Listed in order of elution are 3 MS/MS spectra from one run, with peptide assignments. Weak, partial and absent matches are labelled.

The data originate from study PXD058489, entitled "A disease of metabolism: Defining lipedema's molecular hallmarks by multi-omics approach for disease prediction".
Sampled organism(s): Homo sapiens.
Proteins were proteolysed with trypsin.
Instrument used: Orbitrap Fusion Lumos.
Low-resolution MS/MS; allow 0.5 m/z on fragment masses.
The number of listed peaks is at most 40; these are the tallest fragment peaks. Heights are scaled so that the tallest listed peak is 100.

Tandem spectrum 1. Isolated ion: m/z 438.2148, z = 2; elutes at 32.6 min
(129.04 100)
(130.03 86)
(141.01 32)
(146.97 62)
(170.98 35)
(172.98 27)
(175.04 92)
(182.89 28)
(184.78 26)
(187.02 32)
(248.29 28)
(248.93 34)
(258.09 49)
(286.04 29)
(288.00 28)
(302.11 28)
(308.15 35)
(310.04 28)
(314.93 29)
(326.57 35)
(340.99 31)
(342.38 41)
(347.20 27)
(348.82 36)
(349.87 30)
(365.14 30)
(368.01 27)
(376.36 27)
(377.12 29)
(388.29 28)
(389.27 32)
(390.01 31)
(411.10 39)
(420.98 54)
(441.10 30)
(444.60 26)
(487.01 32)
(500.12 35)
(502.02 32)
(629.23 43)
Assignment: ADDNATIR
Reliability: about even, 50%
Peaks accounted for:
m/z 175.04: y1+
m/z 187.02: b2+
m/z 288.00: y2+
m/z 302.11: b3+
m/z 389.27: y3+
m/z 487.01: b5+

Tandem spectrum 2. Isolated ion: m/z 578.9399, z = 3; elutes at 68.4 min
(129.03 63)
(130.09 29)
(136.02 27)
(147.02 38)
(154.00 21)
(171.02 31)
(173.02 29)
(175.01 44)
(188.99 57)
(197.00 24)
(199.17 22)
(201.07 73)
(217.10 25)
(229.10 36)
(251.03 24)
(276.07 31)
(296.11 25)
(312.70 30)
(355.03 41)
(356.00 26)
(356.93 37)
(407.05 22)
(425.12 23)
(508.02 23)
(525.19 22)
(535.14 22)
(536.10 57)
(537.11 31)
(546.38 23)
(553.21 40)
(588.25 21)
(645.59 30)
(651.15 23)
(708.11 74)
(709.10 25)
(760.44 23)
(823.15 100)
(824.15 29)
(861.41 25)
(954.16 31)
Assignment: none found

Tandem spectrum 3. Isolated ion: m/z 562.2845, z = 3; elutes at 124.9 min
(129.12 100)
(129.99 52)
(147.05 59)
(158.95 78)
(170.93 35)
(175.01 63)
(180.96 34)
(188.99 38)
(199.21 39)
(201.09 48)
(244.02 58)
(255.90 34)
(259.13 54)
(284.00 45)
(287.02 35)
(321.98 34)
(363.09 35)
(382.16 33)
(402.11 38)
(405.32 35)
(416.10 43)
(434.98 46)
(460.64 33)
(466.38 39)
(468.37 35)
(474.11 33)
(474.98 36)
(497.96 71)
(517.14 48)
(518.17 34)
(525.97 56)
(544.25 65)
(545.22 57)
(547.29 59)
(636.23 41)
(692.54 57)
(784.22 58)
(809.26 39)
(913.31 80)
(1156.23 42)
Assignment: MGIGGLDKEFSDIFR
Reliability: almost certain, 98%
Peaks accounted for:
m/z 170.93: b2-H2O+
m/z 175.01: y1+
m/z 188.99: b2+
m/z 284.00: b3-H2O+
m/z 321.98: y2+
m/z 416.10: b5+
m/z 692.54: y12++
m/z 784.22: y6+
m/z 913.31: y7+